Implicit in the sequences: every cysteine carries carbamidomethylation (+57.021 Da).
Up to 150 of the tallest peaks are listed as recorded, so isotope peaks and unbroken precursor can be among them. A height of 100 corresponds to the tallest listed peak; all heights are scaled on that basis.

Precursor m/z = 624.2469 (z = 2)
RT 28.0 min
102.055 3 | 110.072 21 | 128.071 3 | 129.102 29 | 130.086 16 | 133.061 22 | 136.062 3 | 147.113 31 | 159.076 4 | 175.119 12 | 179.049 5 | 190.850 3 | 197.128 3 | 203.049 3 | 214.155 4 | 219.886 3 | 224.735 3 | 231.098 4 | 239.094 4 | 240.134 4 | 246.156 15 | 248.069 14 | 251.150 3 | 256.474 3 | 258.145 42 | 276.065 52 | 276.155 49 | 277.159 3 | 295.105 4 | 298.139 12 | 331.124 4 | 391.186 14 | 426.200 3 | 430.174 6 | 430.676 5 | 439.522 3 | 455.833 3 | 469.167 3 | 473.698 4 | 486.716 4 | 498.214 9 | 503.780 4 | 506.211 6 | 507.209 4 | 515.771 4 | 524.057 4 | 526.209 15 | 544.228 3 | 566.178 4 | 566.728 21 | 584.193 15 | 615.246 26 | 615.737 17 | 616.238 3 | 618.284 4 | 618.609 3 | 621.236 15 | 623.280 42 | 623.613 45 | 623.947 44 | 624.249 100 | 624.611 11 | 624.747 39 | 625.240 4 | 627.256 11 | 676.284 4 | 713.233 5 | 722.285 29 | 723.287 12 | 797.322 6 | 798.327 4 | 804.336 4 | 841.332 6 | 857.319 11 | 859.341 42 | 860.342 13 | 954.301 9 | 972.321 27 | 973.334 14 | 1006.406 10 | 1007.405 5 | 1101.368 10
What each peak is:
- 624.249: precursor 2+
- 276.065: b2
- 276.155: y2
- 258.145: y2-H2O
- 859.341: y7
- 624.747: precursor 2+ 13C
- 147.113: y1
- 129.102: y1-H2O
- 722.285: y6
- 615.246: precursor-H2O 2+
- 566.728: y9 2+
- 110.072: imm. H
- 615.737: precursor-NH3 2+
- 130.086: y1-NH3
- 526.209: b4
- 621.236: y5
- 248.069: a2
- 391.186: y3
- 860.342: y7 13C
- 723.287: y6 13C
- 857.319: b7
- 627.256: b5
- 1101.368: b9
- 498.214: a4
- 506.211: y4
- 841.332: y7-H2O
- 430.174: y7 2+
- 430.676: y7 2+ 13C
- 486.716: y8 2+
- 507.209: y4 13C
- 616.238: precursor-NH3 2+ 13C
- 102.055: imm. E
- 469.167: internal-HTDD
- 251.150: internal-IH
- 277.159: y2 13C
Match: N(deam)CIHTDDDEK
Confidence: near certain
Elemental formula: C48H74N14O23S; Cleavages seen: 9 of 9; From protein: Sulfide:quinone oxidoreductase, mitochondrial (SQOR, Q9Y6N5); Measured neutral mass: 1246.479 Da

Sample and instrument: This sample is of Homo sapiens origin. The sample: material: colorectal tissue, microdissected cells (FFPE); clinical group: adenoma. The digest was prepared with trypsin. Which fragmentation method? HCD.